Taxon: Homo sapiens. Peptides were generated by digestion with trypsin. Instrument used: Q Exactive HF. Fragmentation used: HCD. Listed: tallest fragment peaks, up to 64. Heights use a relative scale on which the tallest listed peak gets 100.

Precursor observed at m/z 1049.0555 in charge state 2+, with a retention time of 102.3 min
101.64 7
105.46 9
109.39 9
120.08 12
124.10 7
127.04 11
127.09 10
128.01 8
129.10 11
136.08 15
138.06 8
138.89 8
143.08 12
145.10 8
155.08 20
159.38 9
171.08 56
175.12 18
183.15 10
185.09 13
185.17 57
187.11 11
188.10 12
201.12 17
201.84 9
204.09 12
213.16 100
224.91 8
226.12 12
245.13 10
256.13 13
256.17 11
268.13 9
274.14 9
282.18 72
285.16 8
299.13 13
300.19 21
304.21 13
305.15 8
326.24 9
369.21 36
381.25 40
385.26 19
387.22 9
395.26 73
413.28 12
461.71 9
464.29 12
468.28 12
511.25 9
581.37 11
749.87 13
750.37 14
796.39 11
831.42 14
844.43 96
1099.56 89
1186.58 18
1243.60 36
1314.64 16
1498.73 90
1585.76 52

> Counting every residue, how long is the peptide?
The peptide has 22 residues.

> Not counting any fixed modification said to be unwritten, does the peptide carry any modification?
Modifications to report: none.

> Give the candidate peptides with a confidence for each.
IVISVSPSAGSPSAPGSSMPIR - 99%

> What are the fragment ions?
127.09 int(PG-28)
155.08 int(PG)
175.12 y1
185.09 int(SP)
185.17 a2
187.11 int(SV)
201.12 int(IS)
213.16 b2
226.12 int(APG)
256.13 int(PSA)
274.14 int(SVS)
282.18 int(VIS-18)
300.19 int(VIS)
326.24 b3
385.26 y3
387.22 int(ISVS)
395.26 b4-18
413.28 b4
581.37 b6-18
749.87 y16^2
750.37 y16^2 iso1
844.43 y8
1099.56 y11
1186.58 y12
1243.60 y13
1314.64 y14
1498.73 y16
1585.76 y17

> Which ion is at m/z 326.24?
m/z 326.24 = b3; the first 3 residues (IVI), charge 1+.

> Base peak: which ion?
m/z 213.16 is b2: the first 2 residues (IV), charge 1+.

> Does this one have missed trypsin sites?
The peptide contains none.